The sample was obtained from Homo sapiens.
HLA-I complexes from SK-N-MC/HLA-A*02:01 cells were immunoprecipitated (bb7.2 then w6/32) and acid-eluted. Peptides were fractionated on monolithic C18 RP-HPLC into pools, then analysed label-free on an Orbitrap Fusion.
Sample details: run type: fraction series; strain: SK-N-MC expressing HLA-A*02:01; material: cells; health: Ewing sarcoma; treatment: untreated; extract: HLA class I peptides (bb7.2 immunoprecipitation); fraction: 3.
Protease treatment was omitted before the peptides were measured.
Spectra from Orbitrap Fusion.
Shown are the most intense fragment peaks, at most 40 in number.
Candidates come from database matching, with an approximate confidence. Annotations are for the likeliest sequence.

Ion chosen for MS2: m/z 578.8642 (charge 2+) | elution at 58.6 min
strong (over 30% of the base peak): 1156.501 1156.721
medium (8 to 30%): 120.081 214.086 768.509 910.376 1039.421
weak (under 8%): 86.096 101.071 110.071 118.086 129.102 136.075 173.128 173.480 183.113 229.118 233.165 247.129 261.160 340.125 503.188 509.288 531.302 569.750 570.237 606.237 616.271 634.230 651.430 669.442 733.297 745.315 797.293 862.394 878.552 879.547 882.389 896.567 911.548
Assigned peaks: y1 118.09, y7 768.51, y8 896.57, b2 261.16, b8 911.55, y8-NH3 879.55, a2 233.17, precursor 1156.72, immonium L/I 86.10, immonium Q 101.07, immonium F 120.08
Likeliest peptide: FLQPGRLVKV [90%]
Modified residues: none
Matched intensity: 42%
Bond coverage: 4 of 9
Species: Homo sapiens
Neutral mass: 1155.714 Da
Likely co-fragmented peptide: FM(ox)SDHYLEV (2+), giving y2 247.13, b5 634.23, b6 797.29, y7 862.39, b7 910.38, b8 1039.42